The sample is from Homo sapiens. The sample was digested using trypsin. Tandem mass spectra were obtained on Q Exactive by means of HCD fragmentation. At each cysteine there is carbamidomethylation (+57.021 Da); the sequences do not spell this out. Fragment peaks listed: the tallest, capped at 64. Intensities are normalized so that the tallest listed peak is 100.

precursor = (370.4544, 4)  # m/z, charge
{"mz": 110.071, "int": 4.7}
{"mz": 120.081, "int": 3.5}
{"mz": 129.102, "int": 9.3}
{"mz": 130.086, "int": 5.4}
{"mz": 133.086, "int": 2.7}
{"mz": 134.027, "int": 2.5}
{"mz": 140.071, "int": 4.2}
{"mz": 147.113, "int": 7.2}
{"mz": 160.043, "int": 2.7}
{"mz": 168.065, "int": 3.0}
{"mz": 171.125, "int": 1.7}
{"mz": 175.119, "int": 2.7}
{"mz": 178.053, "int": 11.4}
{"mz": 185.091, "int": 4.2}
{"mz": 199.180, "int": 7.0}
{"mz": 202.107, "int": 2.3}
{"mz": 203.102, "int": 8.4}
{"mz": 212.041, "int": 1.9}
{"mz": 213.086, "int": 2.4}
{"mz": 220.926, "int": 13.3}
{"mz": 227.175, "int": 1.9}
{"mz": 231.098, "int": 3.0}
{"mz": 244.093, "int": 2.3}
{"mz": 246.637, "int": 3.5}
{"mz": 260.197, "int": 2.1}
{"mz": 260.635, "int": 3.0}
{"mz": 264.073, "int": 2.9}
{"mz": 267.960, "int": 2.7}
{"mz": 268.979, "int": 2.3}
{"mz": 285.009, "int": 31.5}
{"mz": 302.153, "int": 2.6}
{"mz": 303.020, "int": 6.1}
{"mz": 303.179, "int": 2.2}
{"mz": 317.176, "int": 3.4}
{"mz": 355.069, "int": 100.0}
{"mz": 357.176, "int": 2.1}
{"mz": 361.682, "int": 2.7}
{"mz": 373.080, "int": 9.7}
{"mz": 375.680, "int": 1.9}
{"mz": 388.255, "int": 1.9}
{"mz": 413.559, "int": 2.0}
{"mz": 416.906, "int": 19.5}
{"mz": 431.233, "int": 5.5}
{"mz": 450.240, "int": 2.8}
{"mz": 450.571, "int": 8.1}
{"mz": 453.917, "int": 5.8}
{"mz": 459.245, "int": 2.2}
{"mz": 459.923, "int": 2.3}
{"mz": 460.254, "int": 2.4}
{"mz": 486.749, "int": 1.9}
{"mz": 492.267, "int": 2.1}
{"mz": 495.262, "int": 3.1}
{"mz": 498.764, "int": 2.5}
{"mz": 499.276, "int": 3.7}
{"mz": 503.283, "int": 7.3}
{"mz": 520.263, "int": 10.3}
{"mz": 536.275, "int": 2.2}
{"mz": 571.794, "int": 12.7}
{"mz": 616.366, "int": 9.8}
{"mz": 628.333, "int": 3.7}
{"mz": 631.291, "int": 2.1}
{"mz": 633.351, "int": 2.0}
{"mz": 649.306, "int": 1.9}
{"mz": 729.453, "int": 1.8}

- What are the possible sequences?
  TEPREHLLDQLK
Estimated confidence: confident, 99%

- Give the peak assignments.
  {"imm(H)": 110.071, "y1-H2O": 129.102, "y1-NH3": 130.086, "y1": 147.113, "a2": 203.102, "b2-H2O": 213.086, "b2": 231.098, "y2": 260.197, "b6^2": 375.680, "y3": 388.255, "y10^3": 416.906, "y11^3": 459.923, "y11^3 isotope": 460.254, "y4": 503.283, "y5": 616.366, "y6": 729.453}

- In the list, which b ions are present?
  b2 and b6.

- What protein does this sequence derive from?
  Kinesin-like protein KIF11 (KIF11, P52732), residues 941 to 952.